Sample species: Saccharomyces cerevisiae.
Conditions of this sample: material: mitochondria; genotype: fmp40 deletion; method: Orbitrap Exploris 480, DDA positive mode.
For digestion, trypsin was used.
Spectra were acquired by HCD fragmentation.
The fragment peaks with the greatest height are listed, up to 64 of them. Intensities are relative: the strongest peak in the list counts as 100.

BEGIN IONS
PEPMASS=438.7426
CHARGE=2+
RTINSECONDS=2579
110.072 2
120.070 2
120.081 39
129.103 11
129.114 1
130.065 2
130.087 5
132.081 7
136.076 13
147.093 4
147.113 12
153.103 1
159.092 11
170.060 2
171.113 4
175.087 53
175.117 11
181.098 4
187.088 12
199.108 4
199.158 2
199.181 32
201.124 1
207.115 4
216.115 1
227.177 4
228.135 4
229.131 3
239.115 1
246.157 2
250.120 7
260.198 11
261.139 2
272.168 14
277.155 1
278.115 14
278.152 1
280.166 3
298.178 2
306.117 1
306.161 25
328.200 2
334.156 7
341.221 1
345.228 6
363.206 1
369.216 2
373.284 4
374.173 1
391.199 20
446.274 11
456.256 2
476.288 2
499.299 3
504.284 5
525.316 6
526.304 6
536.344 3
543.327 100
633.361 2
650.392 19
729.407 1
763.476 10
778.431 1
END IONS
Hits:
  FWPTVAR (prob. 99%)
Modifications: none
Monoisotopic mass: 875.4654 Da
Precursor mass error: +6.0 ppm
Matched intensity: 48%
Bonds covered: 6 of 6
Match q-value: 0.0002
Protein match: Glycine dehydrogenase (decarboxylating), mitochondrial (GCV2, P49095)
Position in protein: 1003-1009
Species: Saccharomyces cerevisiae
Ions assigned: 175.117 -> y1; 246.157 -> y2; 345.228 -> y3; 446.274 -> y4; 543.327 -> y5; 272.168 -> y5^2; 729.407 -> y6; 334.156 -> b2; 229.131 -> y2-17; 328.200 -> y3-17; 525.316 -> y5-18; 526.304 -> y5-17; 306.161 -> a2; 171.113 -> int. VA; 181.098 -> int. PT-18; 199.108 -> int. PT; 201.124 -> int. TV; 280.166 -> int. PTV-18; 298.178 -> int. PTV; 369.216 -> int. PTVA; 120.081 -> imm. F; 129.114 -> imm. R; 159.092 -> imm. W